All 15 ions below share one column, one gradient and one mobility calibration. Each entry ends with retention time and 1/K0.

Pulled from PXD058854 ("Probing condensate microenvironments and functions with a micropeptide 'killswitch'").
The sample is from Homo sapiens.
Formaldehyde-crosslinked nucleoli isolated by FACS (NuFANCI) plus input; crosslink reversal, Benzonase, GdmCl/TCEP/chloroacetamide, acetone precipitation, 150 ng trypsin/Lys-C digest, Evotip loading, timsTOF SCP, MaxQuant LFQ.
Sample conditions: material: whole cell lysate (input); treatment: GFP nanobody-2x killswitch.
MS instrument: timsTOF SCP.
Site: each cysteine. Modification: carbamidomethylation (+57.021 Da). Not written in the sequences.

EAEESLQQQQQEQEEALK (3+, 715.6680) RT 22.0 min; 1/K0 = 0.919
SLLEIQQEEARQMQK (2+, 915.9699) RT 30.5 min; 1/K0 = 1.161
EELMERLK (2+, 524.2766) RT 22.4 min; 1/K0 = 0.864
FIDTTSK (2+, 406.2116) RT 14.4 min; 1/K0 = 0.755
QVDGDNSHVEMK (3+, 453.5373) RT 12.4 min; 1/K0 = 0.788
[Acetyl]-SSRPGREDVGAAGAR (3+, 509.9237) RT 12.2 min; 1/K0 = 0.825
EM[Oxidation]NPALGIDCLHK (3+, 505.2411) RT 28.0 min; 1/K0 = 0.821
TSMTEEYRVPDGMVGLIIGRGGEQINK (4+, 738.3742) RT 46.7 min; 1/K0 = 1.032
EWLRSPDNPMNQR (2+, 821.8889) RT 28.1 min; 1/K0 = 1.072
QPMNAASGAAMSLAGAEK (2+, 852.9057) RT 31.6 min; 1/K0 = 1.079
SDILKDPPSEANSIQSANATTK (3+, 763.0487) RT 26.7 min; 1/K0 = 0.913
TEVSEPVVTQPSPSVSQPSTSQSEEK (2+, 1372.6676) RT 26.7 min; 1/K0 = 1.347
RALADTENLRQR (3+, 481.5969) RT 14.1 min; 1/K0 = 0.825
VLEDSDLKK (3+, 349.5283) RT 14.1 min; 1/K0 = 0.681
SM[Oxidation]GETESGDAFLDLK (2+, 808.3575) RT 36.4 min; 1/K0 = 1.051